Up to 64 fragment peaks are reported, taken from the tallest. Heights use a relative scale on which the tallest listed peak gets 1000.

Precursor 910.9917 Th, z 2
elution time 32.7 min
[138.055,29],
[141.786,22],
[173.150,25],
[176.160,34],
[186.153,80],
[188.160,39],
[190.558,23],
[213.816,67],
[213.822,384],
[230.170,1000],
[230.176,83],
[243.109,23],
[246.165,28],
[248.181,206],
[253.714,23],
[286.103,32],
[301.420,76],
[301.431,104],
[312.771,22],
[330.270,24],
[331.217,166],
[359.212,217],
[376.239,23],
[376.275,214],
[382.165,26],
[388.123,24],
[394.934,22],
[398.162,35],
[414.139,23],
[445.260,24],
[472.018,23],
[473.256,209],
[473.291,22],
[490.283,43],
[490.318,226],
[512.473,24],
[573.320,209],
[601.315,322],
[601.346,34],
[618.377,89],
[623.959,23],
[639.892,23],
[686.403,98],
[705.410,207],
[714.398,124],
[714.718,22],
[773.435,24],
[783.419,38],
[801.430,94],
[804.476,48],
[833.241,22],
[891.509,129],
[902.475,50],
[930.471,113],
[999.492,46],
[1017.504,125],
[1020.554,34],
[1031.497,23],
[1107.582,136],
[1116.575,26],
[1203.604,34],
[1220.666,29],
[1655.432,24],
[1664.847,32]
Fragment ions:
- y1, 376.275
- y2, 490.318
- y3, 618.377
- y4, 705.410
- y5, 804.476
- y6, 891.509
- y7, 1020.554
- y8, 1107.582
- y9, 1220.666
- b1, 359.212
- b2, 473.256
- b3, 601.315
- b4, 714.398
- b5, 801.430
- b6, 930.471
- b7, 1017.504
- b8, 1116.575
- b9, 1203.604
- y2-NH3, 473.291
- y3-NH3, 601.346
- b5-H2O, 783.419
- b7-H2O, 999.492
- a1, 331.217
- a2, 445.260
- a3, 573.320
- a4, 686.403
- a5, 773.435
- prec-NH3 2+, 902.475
- int(NQ), 243.109
- tag ion, 230.170
Likeliest peptide: (+229.16)-ENQLSESVSQNK(+229.16) - 99%
Modifications: a TMT 6/10/11-plex tag on the N-terminus and a TMT 6/10/11-plex tag on K12
Molecular formula: C70[13C]8H131N19[15N]2O28
Calculated monoisotopic mass: 1819.9682 Da
Intensity explained: 71%
Bonds covered: 11 of 11
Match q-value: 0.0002
Protein match: RUN domain-containing protein 3B (Rundc3b, Q6PDC0)
Position in protein: 278-289

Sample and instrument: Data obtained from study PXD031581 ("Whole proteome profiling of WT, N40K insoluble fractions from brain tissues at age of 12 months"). The sample is from Mus musculus. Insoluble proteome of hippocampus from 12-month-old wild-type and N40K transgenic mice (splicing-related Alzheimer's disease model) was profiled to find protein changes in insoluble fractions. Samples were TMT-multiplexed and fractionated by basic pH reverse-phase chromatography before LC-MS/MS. Hippocampus extracted with RIPA; insoluble pellet in 8 M urea/2% SDS, in-gel digestion, TMT labeling, basic pH RP-HPLC into 80 fractions, 2.5 h C18 nanoLC gradient, Q Exactive HF data-dependent MS/MS. Experimental condition: run type: fraction series; material: hippocampus; time: 12 months of age; extract: RIPA-insoluble fraction (8 M urea, 2% SDS); tmt mix: wild type and N40K transgenic; fraction: 30. Digested with trypsin. Acquisition details: instrument Q Exactive HF, fragmentation HCD.